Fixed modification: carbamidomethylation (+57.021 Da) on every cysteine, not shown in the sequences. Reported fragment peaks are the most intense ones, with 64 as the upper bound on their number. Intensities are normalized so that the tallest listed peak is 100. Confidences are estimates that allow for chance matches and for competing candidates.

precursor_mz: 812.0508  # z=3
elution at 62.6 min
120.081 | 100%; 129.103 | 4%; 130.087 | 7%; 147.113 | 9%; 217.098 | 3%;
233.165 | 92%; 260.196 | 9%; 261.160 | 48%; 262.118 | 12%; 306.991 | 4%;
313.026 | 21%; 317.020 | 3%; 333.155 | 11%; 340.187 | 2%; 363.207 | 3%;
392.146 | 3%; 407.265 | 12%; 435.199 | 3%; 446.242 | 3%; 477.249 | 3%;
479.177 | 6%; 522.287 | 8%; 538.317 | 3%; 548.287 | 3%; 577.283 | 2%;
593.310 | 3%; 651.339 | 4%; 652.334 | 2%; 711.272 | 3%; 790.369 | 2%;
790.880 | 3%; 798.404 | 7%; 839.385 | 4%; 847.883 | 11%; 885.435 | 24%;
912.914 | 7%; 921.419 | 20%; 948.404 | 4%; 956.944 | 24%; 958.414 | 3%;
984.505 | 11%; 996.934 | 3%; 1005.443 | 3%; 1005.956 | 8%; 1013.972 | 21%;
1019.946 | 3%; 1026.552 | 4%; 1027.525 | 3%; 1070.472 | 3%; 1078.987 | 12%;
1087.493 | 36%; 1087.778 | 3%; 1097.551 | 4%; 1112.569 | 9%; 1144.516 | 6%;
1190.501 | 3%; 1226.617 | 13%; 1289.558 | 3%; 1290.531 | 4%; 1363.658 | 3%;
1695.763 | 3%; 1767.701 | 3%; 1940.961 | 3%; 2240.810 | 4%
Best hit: FLFNAFDTDHNGAVSFEDFIK (confidence 99%)
Mods: none
Molecular formula: C114H156N26O34
Monoisotopic mass: 2433.1277 Da
Precursor error: +1.2 ppm
Share of listed intensity explained: 83%
Order taken from the database: F1-L2, N4-A5, T8-D9, G12-A13
Identified fragments: {"120.081": "imm. F", "233.165": "a2", "261.160": "b2", "1087.493": "y19^2", "885.435": "y7", "956.944": "b17^2", "1013.972": "y18^2", "921.419": "y16^2", "1226.617": "y11", "1078.987": "b19-18^2", "262.118": "internal-FN", "407.265": "y3", "984.505": "y8", "333.155": "internal-FNA", "847.883": "y15^2", "1112.569": "y10", "147.113": "y1", "260.196": "y2", "522.287": "y4", "912.914": "y16-17^2", "798.404": "y6", "130.087": "y1-17", "479.177": "internal-FDTD", "1144.516": "b20^2", "839.385": "y15-17^2", "651.339": "y5", "948.404": "b17-17^2", "129.103": "y1-18", "1363.658": "y12", "1005.443": "b18-18^2", "446.242": "internal-LFNA", "392.146": "internal-FED", "593.310": "b5", "790.369": "y14^2"}

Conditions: The biological source of the sample is Homo sapiens. MS/MS fragmentation: HCD.